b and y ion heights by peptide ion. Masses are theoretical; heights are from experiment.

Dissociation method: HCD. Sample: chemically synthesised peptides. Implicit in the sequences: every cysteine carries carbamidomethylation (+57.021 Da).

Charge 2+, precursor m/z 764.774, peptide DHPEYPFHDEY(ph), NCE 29
253.093,1.00 [b2]
506.117,0.07 [y3]
569.733,0.08 [b9^2+]
634.254,0.09 [b10^2+]
638.732,0.18 [y9^2+]
642.252,0.09 [b5]
643.176,0.09 [y4]
886.373,0.07 [b7]
887.297,0.36 [y6]
1023.432,0.07 [b8]
1050.360,0.09 [y7]
1276.456,0.94 [y9]

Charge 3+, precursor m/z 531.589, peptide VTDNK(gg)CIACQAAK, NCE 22
147.113,0.05 [y1]
201.123,0.23 [b2]
218.150,0.05 [y2]
289.142,0.04 [y5^2+]
289.187,0.03 [y3]
316.150,0.02 [b3]
324.660,0.10 [y6^2+]
336.669,0.04 [b5^2+]
381.202,0.05 [y7^2+]
416.685,0.13 [b6^2+]
417.246,0.05 [y4]
430.193,0.03 [b4]
461.218,0.07 [y8^2+]
473.227,0.13 [b7^2+]
508.745,0.07 [b8^2+]
577.276,0.39 [y5]
582.287,0.06 [y9^2+]
639.308,0.08 [y10^2+]
648.313,0.90 [y6]
672.331,0.06 [b5]
688.308,0.11 [b11^2+]
696.822,0.91 [y11^2+]
723.827,0.03 [b12^2+]
747.345,1.00 [y12^2+]
761.397,0.22 [y7]
832.362,0.18 [b6]
921.428,0.11 [y8]
945.446,0.03 [b7]

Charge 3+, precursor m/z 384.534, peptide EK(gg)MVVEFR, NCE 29
175.119,0.29 [y1]
275.653,0.02 [y4^2+]
322.187,0.84 [y2]
325.187,0.03 [y5^2+]
372.188,0.21 [b2]
451.230,1.00 [y3]
503.228,0.28 [b3]
550.298,0.87 [y4]
602.297,0.10 [b4]
649.367,0.20 [y5]
780.407,0.07 [y6]

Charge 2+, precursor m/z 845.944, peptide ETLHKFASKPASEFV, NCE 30
265.155,0.42 [y2]
481.241,0.75 [b4]
605.833,0.25 [b11^2+]
609.336,0.67 [b5]
649.319,1.00 [y6]
674.356,0.42 [y12^2+]
713.870,0.50 [b13^2+]
730.898,0.33 [y13^2+]
756.404,0.33 [b6]
787.404,0.33 [b14^2+]
827.441,0.33 [b7]
864.446,0.33 [y8]
914.473,0.25 [b8]
935.483,0.42 [y9]
1042.568,0.42 [b9]
1082.552,0.67 [y10]
1210.647,0.50 [y11]

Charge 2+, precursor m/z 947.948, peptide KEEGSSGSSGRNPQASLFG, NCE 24
701.321,0.09 [b14^2+]
736.840,0.36 [b15^2+]
780.356,0.27 [b16^2+]
836.898,1.00 [b17^2+]
910.432,1.00 [b18^2+]

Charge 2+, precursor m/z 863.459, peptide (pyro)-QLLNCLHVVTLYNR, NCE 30
175.119,0.15 [y1]
289.162,0.14 [y2]
338.207,0.13 [b3]
452.225,0.33 [y3]
501.280,0.24 [y8^2+]
557.822,0.06 [y9^2+]
565.309,0.21 [y4]
612.281,0.54 [b5]
637.837,0.17 [y10^2+]
666.357,0.66 [y5]
694.859,0.31 [y11^2+]
725.365,0.03 [b6]
751.401,0.17 [y12^2+]
765.425,1.00 [y6]
862.424,0.62 [b7]
864.494,0.85 [y7]
961.492,0.38 [b8]
1001.553,0.90 [y8]
1060.561,0.26 [b9]
1114.637,0.22 [y9]
1161.609,0.06 [b10]
1274.667,0.14 [y10]
1388.710,0.05 [y11]
1437.756,0.04 [b12]
1551.799,0.03 [b13]

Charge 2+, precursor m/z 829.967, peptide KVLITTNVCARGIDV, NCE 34
118.086,0.07 [y1]
228.171,0.18 [b2]
341.255,0.27 [b3]
454.339,0.17 [b4]
559.320,0.04 [y5]
630.357,0.06 [y6]
790.388,0.24 [y7]
889.456,0.18 [y8]
1003.499,0.23 [y9]
1104.547,0.41 [y10]
1205.594,1.00 [y11]
1318.678,0.37 [y12]
1431.762,0.23 [y13]
1530.831,0.08 [y14]

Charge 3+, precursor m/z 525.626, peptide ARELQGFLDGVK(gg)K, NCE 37
147.113,0.08 [y1]
228.146,0.03 [b2]
244.663,0.02 [y3^2+]
299.669,0.02 [b5^2+]
328.180,0.05 [b6^2+]
357.188,0.11 [b3]
387.229,0.01 [y6^2+]
389.251,0.60 [y2]
470.272,0.22 [b4]
488.319,0.17 [y3]
545.341,0.45 [y4]
598.331,0.26 [b5]
655.352,1.00 [b6]
660.367,0.68 [y5]
674.367,0.03 [y11^2+]
773.452,0.23 [y6]
802.421,0.56 [b7]
915.505,0.03 [b8]
920.520,0.03 [y7]
977.541,0.04 [y8]
1030.532,0.02 [b9]
1087.553,0.02 [b10]
1186.621,0.01 [b11]